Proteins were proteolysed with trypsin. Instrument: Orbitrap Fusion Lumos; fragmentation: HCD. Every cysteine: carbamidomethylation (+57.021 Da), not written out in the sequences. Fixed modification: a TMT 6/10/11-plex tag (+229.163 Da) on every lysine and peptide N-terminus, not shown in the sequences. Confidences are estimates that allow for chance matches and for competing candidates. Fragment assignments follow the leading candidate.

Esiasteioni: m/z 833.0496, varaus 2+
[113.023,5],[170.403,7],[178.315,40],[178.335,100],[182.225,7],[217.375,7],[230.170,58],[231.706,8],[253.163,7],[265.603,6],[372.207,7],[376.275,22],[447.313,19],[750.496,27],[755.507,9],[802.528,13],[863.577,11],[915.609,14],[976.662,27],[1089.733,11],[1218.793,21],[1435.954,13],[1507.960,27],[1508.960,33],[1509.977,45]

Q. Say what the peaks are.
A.
y1 376.28
y2 447.31
y5 802.53
y6 915.61
b2 750.50
b3 863.58
b4 976.66
b5 1089.73
b6 1218.79
whole tag 230.17

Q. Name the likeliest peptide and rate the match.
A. YKILLEAK
Confidence: 99%